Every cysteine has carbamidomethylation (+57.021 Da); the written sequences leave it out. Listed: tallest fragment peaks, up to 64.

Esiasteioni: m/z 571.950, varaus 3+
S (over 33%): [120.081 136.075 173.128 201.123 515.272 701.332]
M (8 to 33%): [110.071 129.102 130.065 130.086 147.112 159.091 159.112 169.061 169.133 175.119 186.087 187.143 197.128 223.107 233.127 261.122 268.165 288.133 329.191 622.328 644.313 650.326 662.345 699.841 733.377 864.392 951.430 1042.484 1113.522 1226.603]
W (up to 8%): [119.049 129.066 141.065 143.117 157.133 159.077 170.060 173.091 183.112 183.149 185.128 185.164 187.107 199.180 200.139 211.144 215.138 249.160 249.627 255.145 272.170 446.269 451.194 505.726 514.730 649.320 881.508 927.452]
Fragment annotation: 175.119 y1 +R, 272.170 y2 +P, 329.191 y3 +G, 515.272 y4 +W, 644.313 y5 +E, 701.332 y6 +G, 864.392 y7 +Y, 951.430 y8 +S, 650.326 b5, 255.145 y2-NH3, 249.627 y4-NH3(2+), 197.128 b2-NH3, 622.328 a5, 136.075 immonium Y, 159.091 immonium W
Interpretation: K(me)ASWYISYGEWGPR - about even, 45%

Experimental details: In terms of species, the sample is from Saccharomycopsis capsularis. The study asks whether the conserved tRNA-Leu(CAG) gene in Saccharomycopsis yeasts contributes to translation of CUG codons as leucine, particularly in sporulation genes. This dataset holds proteomic peak lists from wild-type S. capsularis grown under sporulation conditions, used to detect the amino acid at CUG codon sites. Recorded for this sample: strain: Y-17639; genotype: wild type; material: cells; medium: YM agar; time: 24 days; condition: sporulation. The protein sample was treated with trypsin for digestion. What were the spectra measured on? Q Exactive. Fragments with a clear isotope pattern were recalculated as singly charged ions.